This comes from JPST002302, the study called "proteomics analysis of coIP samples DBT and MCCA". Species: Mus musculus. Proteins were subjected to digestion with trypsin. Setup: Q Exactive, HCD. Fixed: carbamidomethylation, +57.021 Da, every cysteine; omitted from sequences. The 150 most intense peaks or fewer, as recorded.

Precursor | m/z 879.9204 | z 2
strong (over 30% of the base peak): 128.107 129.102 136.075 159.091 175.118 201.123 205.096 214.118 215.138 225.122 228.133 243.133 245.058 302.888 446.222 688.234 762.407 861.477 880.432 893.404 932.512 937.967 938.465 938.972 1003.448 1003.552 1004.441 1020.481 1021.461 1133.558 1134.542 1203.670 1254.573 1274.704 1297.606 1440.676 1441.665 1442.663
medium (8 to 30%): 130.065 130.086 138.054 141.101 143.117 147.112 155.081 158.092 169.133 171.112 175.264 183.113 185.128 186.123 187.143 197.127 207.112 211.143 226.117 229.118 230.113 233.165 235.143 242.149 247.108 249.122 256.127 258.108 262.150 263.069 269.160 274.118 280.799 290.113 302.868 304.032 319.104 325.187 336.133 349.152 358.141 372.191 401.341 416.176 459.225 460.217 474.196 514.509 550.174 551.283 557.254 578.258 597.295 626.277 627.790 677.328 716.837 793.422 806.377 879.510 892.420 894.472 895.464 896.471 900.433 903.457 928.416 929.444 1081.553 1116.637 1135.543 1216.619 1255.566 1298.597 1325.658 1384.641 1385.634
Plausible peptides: unknown
Neutral mass: 1757.826 Da